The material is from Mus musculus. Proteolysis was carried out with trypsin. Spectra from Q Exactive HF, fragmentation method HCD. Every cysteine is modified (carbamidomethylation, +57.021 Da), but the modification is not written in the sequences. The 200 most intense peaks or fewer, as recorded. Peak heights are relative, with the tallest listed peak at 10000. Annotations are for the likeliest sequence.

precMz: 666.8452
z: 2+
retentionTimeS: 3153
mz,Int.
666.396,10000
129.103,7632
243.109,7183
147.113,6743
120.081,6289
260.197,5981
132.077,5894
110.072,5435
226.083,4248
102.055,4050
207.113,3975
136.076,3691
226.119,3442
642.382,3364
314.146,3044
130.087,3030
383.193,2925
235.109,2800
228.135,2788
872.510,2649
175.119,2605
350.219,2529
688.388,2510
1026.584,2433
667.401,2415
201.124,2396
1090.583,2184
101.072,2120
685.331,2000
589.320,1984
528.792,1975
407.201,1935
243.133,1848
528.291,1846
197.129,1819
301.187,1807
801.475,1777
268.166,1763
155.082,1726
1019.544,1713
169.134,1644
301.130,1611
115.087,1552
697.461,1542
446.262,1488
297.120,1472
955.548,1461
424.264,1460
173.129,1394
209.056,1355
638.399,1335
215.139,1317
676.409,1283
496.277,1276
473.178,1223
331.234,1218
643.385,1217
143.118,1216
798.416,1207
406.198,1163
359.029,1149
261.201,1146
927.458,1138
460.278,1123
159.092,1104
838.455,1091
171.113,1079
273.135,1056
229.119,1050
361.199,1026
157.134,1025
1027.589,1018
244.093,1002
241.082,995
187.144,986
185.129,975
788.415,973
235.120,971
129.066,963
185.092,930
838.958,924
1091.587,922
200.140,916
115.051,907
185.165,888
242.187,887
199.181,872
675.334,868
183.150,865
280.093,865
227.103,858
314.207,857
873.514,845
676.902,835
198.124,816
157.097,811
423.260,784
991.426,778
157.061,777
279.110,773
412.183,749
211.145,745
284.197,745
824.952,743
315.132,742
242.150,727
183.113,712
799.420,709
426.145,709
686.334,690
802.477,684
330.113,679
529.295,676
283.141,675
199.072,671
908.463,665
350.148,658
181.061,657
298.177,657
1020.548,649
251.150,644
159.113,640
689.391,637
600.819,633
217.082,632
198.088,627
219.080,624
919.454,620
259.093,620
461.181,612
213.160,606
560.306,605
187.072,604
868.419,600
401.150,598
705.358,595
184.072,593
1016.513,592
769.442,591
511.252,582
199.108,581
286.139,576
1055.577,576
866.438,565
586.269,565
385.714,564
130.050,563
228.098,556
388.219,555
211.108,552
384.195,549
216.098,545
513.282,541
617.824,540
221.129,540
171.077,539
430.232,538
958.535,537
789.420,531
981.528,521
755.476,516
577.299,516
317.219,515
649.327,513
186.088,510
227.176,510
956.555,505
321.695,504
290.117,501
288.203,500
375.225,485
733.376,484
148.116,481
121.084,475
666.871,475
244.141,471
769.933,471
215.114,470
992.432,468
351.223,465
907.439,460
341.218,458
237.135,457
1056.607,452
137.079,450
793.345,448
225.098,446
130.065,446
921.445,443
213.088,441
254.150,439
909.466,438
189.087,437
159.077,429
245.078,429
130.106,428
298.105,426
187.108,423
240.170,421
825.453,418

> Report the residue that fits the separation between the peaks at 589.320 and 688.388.
It works out to 99.068, which fits valine (V) (residue mass 99.068).

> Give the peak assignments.
y1 +K at 147.113, y2 +L at 260.197, y3 +A at 331.234, y4 +E at 460.278, y5 +E at 589.320, y6 +V at 688.388, y7 +L at 801.475, y8 +A at 872.510, y9 +M[Oxidation] at 1019.544, y10 +A at 1090.583, b2 +NQ at 243.109, b3 +A at 314.146, b4 +M[Oxidation] at 461.181, y1-H2O at 129.103, y1-NH3 at 130.087, y2-H2O at 242.187, y3-NH3 at 314.207, y9-CH4SO at 955.548, y10-CH4SO at 1026.584, y11-H2O²⁺ at 600.819, b2-H2O at 225.098, b2-NH3 at 226.083, b3-NH3 at 297.120, a2 at 215.114, internal-ALV at 284.197, internal-AM[Oxidation]A at 290.117, imm. Q at 101.072, imm. E at 102.055, y1+i at 148.116, y2+i at 261.201, y6+i at 689.391, y7+i at 802.477, y8+i at 873.514, y9-CH4SO+i at 956.555, y9+i at 1020.548, y10-CH4SO+i at 1027.589, y10+i at 1091.587

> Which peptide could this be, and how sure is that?
NQAM[Oxidation]ALVEEALK
Confidence in the match: secure